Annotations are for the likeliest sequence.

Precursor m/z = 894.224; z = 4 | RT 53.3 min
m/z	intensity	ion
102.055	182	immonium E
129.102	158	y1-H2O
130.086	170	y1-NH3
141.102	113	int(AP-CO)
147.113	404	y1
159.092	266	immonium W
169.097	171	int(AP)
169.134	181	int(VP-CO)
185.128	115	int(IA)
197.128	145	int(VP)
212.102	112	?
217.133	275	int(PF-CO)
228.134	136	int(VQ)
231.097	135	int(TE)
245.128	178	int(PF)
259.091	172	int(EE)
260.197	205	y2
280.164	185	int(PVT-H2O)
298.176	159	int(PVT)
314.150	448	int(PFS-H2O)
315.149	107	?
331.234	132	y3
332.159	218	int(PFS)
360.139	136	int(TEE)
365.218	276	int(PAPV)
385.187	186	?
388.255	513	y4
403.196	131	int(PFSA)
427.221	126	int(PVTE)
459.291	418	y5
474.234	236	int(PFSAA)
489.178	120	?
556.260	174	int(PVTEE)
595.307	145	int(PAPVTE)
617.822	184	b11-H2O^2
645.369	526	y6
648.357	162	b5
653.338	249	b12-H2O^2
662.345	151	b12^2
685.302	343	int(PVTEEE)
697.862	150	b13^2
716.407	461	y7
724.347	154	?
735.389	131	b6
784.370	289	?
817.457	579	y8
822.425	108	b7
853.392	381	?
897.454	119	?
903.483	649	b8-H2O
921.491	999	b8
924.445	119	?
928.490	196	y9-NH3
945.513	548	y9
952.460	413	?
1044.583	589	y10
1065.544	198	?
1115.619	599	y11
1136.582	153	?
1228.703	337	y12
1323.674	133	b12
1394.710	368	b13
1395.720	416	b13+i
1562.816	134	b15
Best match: IFLHHSSVPFSAAPAPVTEEEVIAVQTAWAGAIK (99%)
Molecular formula: C166H253N41O47
Theoretical neutral mass: 3572.8668 Da
Matched intensity: 86%
From protein: Phosphoribosyl-AMP cyclohydrolase (PCOR1329_LOCUS21886, A0ABN9RNZ8)
Position in protein: 423-456
Neutral mass: 3572.867 Da
Stretches of unproven order: I1-H5, P9-A12, P14-A15, P16-V22

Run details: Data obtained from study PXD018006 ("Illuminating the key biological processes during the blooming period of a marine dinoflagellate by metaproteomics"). Sample origin: Prorocentrum donghaiense. Sample conditions: material: cells (field phytoplankton); setting: coastal sea, dinoflagellate bloom area; extract: tryptic peptides, high-pH reversed-phase fraction. The digesting enzyme was trypsin. Which instrument and fragmentation? Q Exactive HF and HCD.